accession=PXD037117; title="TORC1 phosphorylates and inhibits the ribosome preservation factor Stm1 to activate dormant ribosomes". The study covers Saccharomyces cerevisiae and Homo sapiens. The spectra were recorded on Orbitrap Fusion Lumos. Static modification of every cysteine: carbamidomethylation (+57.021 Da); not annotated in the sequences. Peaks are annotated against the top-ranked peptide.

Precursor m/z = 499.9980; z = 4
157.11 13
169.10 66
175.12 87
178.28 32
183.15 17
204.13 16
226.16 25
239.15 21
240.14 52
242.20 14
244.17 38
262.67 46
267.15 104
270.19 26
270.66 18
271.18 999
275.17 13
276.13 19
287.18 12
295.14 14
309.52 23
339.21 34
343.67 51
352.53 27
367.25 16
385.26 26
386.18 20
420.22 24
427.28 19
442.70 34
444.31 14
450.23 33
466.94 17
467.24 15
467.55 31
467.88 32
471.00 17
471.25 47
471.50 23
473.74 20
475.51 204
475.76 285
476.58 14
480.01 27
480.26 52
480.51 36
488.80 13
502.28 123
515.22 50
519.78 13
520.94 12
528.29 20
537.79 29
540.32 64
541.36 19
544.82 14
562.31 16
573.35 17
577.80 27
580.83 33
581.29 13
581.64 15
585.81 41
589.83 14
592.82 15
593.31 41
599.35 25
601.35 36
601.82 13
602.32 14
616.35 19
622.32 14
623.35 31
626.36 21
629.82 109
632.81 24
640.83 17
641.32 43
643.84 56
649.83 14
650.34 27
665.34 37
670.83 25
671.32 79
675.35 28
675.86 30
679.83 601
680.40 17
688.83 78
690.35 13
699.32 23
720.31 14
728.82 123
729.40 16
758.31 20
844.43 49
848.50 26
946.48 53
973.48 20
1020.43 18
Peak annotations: {"175.12": "y1 +R", "444.31": "y3 +IR", "541.36": "y4 +P", "271.18": "y4^2", "309.52": "y7^3 +NRD", "528.29": "y8^2 +E", "352.53": "y8^3", "585.81": "y9^2 +D", "649.83": "y10^2 +Q", "520.94": "y12^3 +YV", "270.19": "b2 +RI", "699.32": "b5 +S(ph)YV", "728.82": "b11^2", "157.11": "y1-H2O", "427.28": "y3-NH3", "262.67": "y4-NH3^2", "519.78": "y8-NH3^2", "640.83": "y10-H2O^2", "641.32": "y10-NH3^2", "339.21": "b3-H3PO4", "502.28": "b4-H3PO4", "601.35": "b5-H3PO4", "844.43": "b7-H3PO4", "973.48": "b8-H3PO4", "622.32": "b10-H3PO4^2", "679.83": "b11-H3PO4^2", "720.31": "b11-NH3^2", "242.20": "a2", "475.51": "parent-H3PO4^4", "367.25": "PIR internal", "386.18": "NRD internal", "515.22": "DENR internal", "475.76": "parent-H3PO4^4 M+1"}
Match: RIS(ph)YVQDENRDPIRR
Probability correct: 0.99
Monoisotopic mass: 1995.9640 Da; Precursor mass error: -0.5 ppm; Matched intensity: 60%; Bond coverage: 9 of 14; Precursor neutral mass: 1995.963 Da; Residues whose order the peaks leave open: R1-I2, Y4-V5, N9-D11, I13-R14